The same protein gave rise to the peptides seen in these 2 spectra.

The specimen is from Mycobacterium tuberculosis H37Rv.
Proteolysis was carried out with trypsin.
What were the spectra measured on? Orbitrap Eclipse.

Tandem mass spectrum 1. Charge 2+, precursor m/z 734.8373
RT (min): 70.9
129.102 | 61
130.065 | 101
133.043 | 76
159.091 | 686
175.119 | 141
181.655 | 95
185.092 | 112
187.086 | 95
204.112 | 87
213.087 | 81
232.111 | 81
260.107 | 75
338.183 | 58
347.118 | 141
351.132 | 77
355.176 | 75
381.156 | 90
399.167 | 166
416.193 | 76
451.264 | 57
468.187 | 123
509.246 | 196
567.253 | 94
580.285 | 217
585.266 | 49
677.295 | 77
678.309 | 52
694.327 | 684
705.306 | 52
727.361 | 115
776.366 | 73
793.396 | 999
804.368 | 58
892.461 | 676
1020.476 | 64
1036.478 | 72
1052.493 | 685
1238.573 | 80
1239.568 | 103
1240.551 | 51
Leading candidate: ETWC[+57.0215]VVNAGNYR
How sure: 99%
Peak labels: [(793.396, "y7"), (159.091, "immonium W"), (1052.493, "y9"), (694.327, "y6"), (892.461, "y8"), (580.285, "y5"), (509.246, "y4"), (399.167, "b3-H2O"), (175.119, "y1"), (347.118, "int WC[+57.0215]"), (1239.568, "y10 M+1"), (232.111, "int C[+57.0215]V-CO"), (213.087, "b2-H2O"), (1238.573, "y10"), (677.295, "y6-NH3"), (133.043, "immonium C(cam)"), (260.107, "int C[+57.0215]V"), (776.366, "y7-NH3"), (338.183, "y2")]

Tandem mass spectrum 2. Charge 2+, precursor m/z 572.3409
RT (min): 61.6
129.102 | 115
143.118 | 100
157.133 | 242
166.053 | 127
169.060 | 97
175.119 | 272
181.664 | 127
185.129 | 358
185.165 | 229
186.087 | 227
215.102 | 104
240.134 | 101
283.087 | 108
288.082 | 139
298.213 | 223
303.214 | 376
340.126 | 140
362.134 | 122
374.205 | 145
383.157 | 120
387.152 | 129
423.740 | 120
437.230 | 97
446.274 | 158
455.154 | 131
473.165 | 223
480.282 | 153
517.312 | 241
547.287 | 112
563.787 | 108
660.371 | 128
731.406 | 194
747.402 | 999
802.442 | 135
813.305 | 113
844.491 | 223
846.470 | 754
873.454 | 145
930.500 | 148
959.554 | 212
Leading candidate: LAIVSIEDKR
How sure: 99%
Peak labels: [(747.402, "y6"), (846.470, "y7"), (303.214, "y2"), (185.129, "b2"), (175.119, "y1"), (157.133, "a2"), (298.213, "b3"), (959.554, "y8"), (480.282, "y8 2+"), (374.205, "y6 2+"), (660.371, "y5"), (423.740, "y7 2+"), (547.287, "y4")]

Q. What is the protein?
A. Murein polymerase (ponA2, A0A5R1Z6W3).

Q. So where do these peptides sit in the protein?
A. LAIVSIEDKR (95-104), ETWCVVNAGNYR (441-452).

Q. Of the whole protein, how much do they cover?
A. The protein has 810 residues and they cover 22 of them (3%).